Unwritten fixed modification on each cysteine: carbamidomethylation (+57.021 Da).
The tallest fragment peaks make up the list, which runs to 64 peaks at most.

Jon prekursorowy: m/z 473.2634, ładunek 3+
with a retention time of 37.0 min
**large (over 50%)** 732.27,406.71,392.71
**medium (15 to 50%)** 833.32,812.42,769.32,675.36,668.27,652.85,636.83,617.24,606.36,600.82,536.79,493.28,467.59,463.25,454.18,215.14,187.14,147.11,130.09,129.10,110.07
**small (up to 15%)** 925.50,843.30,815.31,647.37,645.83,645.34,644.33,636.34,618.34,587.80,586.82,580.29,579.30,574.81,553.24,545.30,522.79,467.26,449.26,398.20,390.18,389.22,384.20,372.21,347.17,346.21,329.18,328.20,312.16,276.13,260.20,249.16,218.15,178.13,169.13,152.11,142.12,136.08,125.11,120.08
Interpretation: LYRANGHLFQAK (0.99)
Modifications: none; Formula: C65H100N20O16; Monoisotopic mass: 1416.7626 Da; Bonds covered: 8 of 11; Organism: Homo sapiens; Precursor neutral mass: 1416.768 Da
What each peak is: immonium H (110.07) | immonium F (120.08) | y1-H2O (129.10) | y1-NH3 (130.09) | immonium Y (136.08) | y1 (147.11) | y2 (218.15) | a2 (249.16) | int. FQ (276.13) | y3-H2O (328.20) | y3-NH3 (329.18) | y3 (346.21) | int. FQA (347.17) | y6++ (372.21) | int. LFQ (389.22) | b7-NH3++ (398.20) | b7++ (406.71) | b8++ (463.25) | precursor-H2O+++ (467.26) | precursor-NH3+++ (467.59) | y4 (493.28) | b9++ (536.79) | b10++ (600.82) | y5 (606.36) | b5 (618.34) | b11++ (636.34) | y11-NH3++ (644.33) | a6 (647.37) | y11++ (652.85) | b6 (675.36) | b7 (812.42) | b8 (925.50)

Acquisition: Species of origin: Homo sapiens. Protease: trypsin. Precursors were fragmented using HCD.